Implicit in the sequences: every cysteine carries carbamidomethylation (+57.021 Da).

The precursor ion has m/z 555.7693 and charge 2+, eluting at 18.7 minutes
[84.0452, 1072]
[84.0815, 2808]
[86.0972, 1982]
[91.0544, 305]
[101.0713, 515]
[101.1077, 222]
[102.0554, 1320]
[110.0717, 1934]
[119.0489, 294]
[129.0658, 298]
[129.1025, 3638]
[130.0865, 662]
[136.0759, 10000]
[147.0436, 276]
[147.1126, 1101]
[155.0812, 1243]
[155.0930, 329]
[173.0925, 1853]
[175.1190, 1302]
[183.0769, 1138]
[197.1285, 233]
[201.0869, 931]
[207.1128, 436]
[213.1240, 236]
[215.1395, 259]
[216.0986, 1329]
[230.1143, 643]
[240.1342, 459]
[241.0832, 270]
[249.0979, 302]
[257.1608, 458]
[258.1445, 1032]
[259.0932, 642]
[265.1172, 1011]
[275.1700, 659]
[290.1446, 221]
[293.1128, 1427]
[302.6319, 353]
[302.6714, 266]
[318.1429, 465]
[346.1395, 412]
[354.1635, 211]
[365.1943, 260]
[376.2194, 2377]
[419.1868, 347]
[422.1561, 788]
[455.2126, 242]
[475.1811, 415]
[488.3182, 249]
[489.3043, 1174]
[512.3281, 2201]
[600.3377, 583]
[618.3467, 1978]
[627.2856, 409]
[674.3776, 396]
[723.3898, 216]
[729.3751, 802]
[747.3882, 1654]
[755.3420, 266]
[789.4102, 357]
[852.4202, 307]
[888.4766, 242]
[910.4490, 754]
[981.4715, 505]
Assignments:
84.0452 → imm. E-H2O
84.0815 → imm. K-NH3
86.0972 → imm. L/I
101.0713 → imm. Q
101.1077 → imm. K
102.0554 → a1
129.1025 → y1-H2O
130.0865 → y1-NH3
136.0759 → imm. Y
147.1126 → y1
173.0925 → a2
183.0769 → b2-H2O
197.1285 → int IT-H2O
201.0869 → b2
215.1395 → int IT
230.1143 → int TQ
241.0832 → int EE-H2O
257.1608 → y2-H2O
258.1445 → y2-NH3
259.0932 → int EE
265.1172 → int YE-CO
275.1700 → y2
293.1128 → int YE
346.1395 → b3-H2O
365.1943 → y6-H2O++
376.2194 → y3
422.1561 → int YEE
475.1811 → b4-H2O
489.3043 → y4
600.3377 → y5-H2O
618.3467 → y5
729.3751 → y6-H2O
747.3882 → y6
910.4490 → y7
Proposed peptide: EAYEEITQK
Reliability: 99%
PTMs: none
Elemental formula: C48H75N11O19
Theoretical neutral mass: 1109.5241 Da
Share of listed intensity explained: 74%
Backbone bonds with an ion: 7 of 8
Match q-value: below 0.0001
From protein: Annexin (EmuJ_000243600, A0A087W1V1)
Protein positions: 122-130
Taxon: Echinococcus multilocularis
Residues whose order the peaks leave open: E1-A2

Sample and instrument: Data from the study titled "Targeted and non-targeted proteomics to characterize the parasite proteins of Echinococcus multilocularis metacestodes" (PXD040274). Sample organism: Echinococcus multilocularis. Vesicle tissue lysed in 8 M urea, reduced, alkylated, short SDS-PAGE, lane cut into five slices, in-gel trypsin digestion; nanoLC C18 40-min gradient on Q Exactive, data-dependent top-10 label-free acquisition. The sample: material: metacestode vesicle tissue; method: nanoLC C18, Q Exactive, data-dependent label-free. The digest was prepared with trypsin. Peptide fragmentation: HCD.